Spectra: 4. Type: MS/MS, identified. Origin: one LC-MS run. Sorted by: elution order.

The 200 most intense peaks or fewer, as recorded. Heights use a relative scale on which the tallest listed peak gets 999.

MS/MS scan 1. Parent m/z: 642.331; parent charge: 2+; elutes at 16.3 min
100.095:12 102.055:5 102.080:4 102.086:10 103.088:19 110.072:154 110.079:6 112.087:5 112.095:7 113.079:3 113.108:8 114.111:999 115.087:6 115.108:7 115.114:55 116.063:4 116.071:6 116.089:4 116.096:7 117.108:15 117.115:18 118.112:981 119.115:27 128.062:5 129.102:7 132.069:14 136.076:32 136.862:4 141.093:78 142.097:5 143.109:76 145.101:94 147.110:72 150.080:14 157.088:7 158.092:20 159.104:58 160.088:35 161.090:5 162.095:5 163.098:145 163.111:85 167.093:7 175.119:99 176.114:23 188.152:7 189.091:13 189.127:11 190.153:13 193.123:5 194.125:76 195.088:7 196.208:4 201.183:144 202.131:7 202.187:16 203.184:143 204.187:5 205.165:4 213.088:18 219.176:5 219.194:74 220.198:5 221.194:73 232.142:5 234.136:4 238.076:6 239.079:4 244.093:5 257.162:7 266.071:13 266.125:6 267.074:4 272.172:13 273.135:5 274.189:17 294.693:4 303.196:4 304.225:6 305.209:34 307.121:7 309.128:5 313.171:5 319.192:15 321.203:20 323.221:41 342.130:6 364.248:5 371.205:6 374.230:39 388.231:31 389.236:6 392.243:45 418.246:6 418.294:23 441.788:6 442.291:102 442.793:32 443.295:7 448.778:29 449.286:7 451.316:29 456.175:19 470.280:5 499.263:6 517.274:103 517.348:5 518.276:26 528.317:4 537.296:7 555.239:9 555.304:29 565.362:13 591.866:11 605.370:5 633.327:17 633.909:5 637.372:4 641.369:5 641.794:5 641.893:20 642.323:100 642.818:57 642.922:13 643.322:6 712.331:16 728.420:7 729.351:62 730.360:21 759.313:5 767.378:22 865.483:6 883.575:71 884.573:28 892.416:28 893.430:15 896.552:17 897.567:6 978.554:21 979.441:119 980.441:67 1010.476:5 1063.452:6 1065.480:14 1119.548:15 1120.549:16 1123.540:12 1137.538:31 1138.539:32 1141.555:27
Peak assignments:
  114.111 reporter
  118.112 reporter
  517.274 y4
  175.119 y1
  729.351 y6
  115.114 reporter
  392.243 b1
  136.076 Imm-Y
  388.231 y3
  555.304 b2
  892.416 y7
  119.115 reporter
  518.276 y4 isotope
  767.378 b4
  730.360 y6 isotope
  158.092 y1-NH3
  117.115 reporter
  633.327 p-H2O++
  274.189 y2
  712.331 y6-NH3
  117.108 reporter
  113.108 reporter
  257.162 y2-NH3
  115.108 reporter
  537.296 b2-H2O
  389.236 y3 isotope
  499.263 y4-H2O
  371.205 y3-NH3
  364.248 a1
  1010.476 b6
  112.087 Imm-R-NH3
  102.055 Imm-E
Candidates, best first:
- [iTRAQ8plex]-SYPDENVR (0.99)

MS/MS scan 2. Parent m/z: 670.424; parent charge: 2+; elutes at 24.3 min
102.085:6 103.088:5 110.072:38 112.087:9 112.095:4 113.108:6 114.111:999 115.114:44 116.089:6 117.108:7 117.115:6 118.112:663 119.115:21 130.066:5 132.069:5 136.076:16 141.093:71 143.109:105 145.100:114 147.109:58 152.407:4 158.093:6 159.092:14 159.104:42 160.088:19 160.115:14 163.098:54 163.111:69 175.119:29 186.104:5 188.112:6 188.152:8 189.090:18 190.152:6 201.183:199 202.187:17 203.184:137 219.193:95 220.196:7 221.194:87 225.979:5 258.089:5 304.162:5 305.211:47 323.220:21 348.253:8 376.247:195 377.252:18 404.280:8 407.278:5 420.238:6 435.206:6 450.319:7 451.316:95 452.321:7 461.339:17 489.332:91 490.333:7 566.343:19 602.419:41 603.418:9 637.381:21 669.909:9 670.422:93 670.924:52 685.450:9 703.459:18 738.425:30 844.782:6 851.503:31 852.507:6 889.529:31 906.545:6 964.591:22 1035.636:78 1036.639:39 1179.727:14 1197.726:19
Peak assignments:
  114.111 reporter
  118.112 reporter
  376.247 b1
  451.316 y1
  670.422 p++
  489.332 b2
  670.924 p++ isotope
  305.211 cleaved tag
  115.114 reporter
  602.419 b3
  851.503 y5
  889.529 b6
  738.425 y4
  964.591 y6
  637.381 y3
  119.115 reporter
  566.343 y2
  703.459 b4
  377.252 b1 isotope
  461.339 a2
  603.418 b3 isotope
  685.450 b4-H2O
  348.253 a1
  452.321 y1 isotope
  117.108 reporter
  490.333 b2 isotope
  113.108 reporter
  852.507 y5 isotope
  117.115 reporter
Candidates, best first:
- [iTRAQ8plex]-AILTADK[iTRAQ8plex] (0.99)

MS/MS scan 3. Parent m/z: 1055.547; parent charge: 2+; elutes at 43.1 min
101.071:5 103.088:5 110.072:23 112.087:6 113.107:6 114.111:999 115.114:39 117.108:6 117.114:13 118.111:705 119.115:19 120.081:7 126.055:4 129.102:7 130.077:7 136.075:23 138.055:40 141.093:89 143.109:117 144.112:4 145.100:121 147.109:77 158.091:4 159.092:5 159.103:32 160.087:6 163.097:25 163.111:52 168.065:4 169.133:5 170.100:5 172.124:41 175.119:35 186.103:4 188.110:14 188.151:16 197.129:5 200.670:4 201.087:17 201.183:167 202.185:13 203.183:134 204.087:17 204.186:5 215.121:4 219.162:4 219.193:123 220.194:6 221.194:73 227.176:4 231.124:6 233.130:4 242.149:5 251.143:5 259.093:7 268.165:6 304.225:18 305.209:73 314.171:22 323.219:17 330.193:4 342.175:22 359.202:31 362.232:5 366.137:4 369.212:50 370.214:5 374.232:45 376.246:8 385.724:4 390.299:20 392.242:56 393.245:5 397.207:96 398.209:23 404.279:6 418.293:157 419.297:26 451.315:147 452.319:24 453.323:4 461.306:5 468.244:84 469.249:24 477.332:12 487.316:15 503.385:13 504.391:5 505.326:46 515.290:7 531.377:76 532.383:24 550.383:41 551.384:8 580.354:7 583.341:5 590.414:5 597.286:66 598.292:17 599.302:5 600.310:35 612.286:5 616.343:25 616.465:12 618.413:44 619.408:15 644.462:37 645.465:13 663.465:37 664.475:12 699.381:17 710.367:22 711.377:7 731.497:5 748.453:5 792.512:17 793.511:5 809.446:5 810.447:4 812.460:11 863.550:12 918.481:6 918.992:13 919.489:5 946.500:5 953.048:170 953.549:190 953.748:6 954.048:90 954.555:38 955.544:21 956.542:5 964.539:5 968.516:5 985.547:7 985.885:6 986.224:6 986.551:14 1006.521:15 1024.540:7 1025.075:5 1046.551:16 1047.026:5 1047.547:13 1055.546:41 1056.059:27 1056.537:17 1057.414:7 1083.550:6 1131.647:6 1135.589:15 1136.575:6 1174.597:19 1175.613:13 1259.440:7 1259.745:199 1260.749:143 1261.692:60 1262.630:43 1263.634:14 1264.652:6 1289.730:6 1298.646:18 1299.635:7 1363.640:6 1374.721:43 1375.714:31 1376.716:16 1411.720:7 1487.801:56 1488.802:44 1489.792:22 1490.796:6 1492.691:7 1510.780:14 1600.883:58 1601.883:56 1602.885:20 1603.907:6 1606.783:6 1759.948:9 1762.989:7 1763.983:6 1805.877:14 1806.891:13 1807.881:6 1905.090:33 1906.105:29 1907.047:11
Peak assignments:
  114.111 reporter
  118.111 reporter
  451.315 y1
  305.209 cleaved tag
  392.242 b1
  505.326 b2
  618.413 b3
  1055.546 p++
  115.114 reporter
  600.310 y2
  452.319 y1 isotope
  136.075 Imm-Y
  119.115 reporter
  1298.646 b9
  699.381 y3
  1046.551 p-H2O++
  1006.521 b7
  1135.589 b8
  487.316 b2-H2O
  1510.780 b11
  117.114 reporter
  477.332 a2
  812.460 y4
  1411.720 b10
  1492.691 y10
  113.107 reporter
  1363.640 y9
  117.108 reporter
  590.414 a3
  1047.026 p-NH3++
  393.245 b1 isotope
  453.323 y1 2nd isotope
Candidates, best first:
- [+304.2054]-SILEGSDEYLVC[+45.9877]K[+304.2054] (0.90)

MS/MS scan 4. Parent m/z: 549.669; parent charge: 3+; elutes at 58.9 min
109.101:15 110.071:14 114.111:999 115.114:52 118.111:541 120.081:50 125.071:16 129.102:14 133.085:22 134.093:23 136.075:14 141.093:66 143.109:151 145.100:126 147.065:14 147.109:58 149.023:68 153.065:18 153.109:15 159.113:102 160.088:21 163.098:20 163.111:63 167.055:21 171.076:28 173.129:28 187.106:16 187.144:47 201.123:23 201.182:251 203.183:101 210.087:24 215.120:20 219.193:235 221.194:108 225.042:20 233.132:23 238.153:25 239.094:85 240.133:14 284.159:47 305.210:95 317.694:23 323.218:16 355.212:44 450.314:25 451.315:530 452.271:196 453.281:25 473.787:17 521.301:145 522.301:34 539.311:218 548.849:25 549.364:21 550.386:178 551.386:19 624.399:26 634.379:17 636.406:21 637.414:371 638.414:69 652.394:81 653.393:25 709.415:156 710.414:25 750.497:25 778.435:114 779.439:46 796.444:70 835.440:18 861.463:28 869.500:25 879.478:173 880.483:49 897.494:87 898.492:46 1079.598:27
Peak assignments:
  114.111 reporter
  118.111 reporter
  451.315 y1
  637.414 y3
  539.311 b2
  879.478 b6-H2O
  709.415 b4
  521.301 b2-H2O
  778.435 b5-H2O
  159.113 internal SV-CO
  305.210 cleaved tag
  897.494 b6
  652.394 b3
  796.444 b5
  638.414 y3 isotope
  115.114 reporter
  880.483 b6-H2O isotope
  779.439 b5-H2O isotope
  898.492 b6 isotope
  522.301 b2-H2O isotope
  173.129 internal SL-CO
  1079.598 b8-H2O
  624.399 a3
  710.414 b4 isotope
  750.497 y4
  869.500 a6
  653.393 b3 isotope
  201.123 internal SL
  634.379 b3-H2O
  187.106 internal SV
Candidates, best first:
- [iTRAQ8plex]-FSLGSTISVK[iTRAQ8plex] (0.99)

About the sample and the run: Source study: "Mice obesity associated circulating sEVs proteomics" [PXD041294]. Recorded for this sample: organism: Mus musculus; strain: C57BL/6; material: circulating small extracellular vesicles from blood; extract: ultracentrifugation-purified small extracellular vesicles, tryptic peptides; diet: control diet and high fat diet samples mixed (iTRAQ). enzyme=trypsin. What were the spectra measured on? Q Exactive.